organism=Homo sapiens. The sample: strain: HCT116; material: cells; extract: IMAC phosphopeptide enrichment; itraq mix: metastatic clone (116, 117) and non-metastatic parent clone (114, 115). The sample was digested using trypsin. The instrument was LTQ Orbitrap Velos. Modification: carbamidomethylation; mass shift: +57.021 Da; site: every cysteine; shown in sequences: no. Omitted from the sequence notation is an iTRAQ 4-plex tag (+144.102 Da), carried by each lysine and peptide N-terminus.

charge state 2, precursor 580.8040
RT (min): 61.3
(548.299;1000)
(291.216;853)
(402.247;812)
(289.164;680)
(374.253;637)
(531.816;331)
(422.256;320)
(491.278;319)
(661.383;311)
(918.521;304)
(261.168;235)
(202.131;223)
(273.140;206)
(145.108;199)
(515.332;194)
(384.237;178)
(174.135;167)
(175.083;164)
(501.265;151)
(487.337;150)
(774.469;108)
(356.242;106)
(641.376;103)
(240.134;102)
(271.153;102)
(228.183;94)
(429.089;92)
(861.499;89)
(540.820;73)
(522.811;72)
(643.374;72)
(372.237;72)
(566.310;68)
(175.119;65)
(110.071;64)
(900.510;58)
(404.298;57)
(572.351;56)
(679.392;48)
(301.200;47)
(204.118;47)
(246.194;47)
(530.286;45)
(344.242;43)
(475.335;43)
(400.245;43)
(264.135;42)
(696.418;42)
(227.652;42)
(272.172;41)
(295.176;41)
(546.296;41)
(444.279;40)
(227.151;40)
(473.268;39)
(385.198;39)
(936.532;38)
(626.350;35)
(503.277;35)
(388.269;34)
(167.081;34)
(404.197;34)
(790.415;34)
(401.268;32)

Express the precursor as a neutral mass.
1159.593 Da = 2 × (m/z − 1.00728).

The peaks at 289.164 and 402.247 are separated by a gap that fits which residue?
The spacing of 113.083 matches leucine or isoleucine (L/I), whose residue mass is 113.084.

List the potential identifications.
1. GSLLGS(+79.97)MK - very high

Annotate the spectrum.
a1 174.135, b1 202.131, a2 261.168, b2-H2O 271.153, b2 289.164, y1 291.216, a3 374.253, b3-H2O 384.237, b3 402.247, y2 422.256, a4 487.337, y3-H3PO4 491.278, b4 515.332, precursor-H3PO4++ 531.816, y4-H3PO4 548.299, b5 572.351, b6-H3PO4 641.376, y5-H3PO4 661.383, y6-H3PO4 774.469, y7-H3PO4 861.499

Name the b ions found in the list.
b1, b2, b3, b4 and b5.

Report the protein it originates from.
Junctophilin-1 (JPH1, Q9HDC5), residues 215 to 222.

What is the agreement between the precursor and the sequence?
Calculated m/z: 580.8031; error: +1.6 ppm.

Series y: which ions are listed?
y1 and y2.